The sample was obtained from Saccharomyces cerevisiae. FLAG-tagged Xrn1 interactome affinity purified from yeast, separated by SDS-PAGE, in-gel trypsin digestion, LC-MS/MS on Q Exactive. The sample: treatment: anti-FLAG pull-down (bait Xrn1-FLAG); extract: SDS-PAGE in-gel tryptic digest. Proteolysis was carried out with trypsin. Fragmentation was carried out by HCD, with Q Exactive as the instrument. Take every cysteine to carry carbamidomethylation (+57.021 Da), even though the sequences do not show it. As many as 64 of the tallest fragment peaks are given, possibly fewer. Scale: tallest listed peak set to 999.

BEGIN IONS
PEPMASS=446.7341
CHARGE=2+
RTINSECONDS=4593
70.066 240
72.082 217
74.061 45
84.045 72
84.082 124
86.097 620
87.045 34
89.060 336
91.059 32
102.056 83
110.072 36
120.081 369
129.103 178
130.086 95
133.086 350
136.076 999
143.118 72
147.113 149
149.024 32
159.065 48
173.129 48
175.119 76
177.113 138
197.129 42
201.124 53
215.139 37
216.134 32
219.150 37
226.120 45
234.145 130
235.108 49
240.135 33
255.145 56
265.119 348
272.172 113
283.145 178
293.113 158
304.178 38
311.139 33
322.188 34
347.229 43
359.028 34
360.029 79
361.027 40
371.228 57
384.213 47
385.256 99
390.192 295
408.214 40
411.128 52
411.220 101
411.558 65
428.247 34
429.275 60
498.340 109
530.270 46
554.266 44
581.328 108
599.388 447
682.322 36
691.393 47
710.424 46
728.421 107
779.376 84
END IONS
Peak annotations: 147.113 [y1], 554.266 [y4], 682.322 [y5], 779.376 [y6], 390.192 [y6 2+], 129.103 [y1-H2O], 130.086 [y1-NH3], 70.066 [imm P], 84.045 [imm E-H2O], 84.082 [imm K-NH3], 86.097 [imm L/I], 102.056 [imm E], 120.081 [imm F]
Peptide call: IPQFMEK
Confidence in the match: strong, 95%
Lower-ranked matches: -
Chemical formula: C41H65N9O11S | Bonds covered: 4 of 6 | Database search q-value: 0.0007 | Source protein: Nucleolar pre-ribosomal-associated protein 1 (URB1, P34241) | Position in protein: 403-409 | Protein's organism: Saccharomyces cerevisiae